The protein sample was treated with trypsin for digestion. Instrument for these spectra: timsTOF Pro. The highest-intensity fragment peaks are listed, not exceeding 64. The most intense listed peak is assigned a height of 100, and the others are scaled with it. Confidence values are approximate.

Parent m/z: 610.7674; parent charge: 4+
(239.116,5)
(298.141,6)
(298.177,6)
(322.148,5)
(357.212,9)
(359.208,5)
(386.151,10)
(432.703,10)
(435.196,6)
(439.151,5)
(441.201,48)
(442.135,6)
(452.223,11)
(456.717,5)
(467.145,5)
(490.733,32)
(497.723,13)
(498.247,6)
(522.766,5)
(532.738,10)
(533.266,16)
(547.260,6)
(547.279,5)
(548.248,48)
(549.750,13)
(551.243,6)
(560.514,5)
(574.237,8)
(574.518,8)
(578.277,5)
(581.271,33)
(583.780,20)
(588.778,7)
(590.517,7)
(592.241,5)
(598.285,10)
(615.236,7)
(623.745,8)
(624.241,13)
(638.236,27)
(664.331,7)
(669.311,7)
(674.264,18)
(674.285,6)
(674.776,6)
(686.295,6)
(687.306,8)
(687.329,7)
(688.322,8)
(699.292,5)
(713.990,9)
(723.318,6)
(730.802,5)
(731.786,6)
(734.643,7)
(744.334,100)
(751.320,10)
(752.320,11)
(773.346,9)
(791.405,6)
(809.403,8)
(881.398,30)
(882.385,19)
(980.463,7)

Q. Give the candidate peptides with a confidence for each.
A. THM(+15.99)HDLKDVTC(+47.98)DVHYENYR
Conf.: good, 90%
Other possibilities: none

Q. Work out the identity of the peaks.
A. 239.12 [b2], 357.21 [internal DLK], 386.15 [b3], 435.20 [y3-NH3], 441.20 [y6 2+], 452.22 [y3], 467.15 [internal DVTC(+47.98)], 490.73 [y7 2+], 497.72 [b8 2+], 547.26 [b9 2+], 548.25 [y8 2+], 574.24 [b5-CH4SO], 581.27 [y4], 588.78 [b10-H2O 2+], 615.24 [y9-NH3 2+], 623.75 [y9 2+], 638.24 [b5], 674.26 [y10 2+], 730.80 [b12 2+], 734.64 [y17 3+], 744.33 [y5], 751.32 [b6], 881.40 [y6], 980.46 [y7]

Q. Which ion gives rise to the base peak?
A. m/z 744.334 = y5; the last 5 residues (YENYR), charge 1+.

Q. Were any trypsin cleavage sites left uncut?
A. 1 in total, after K7.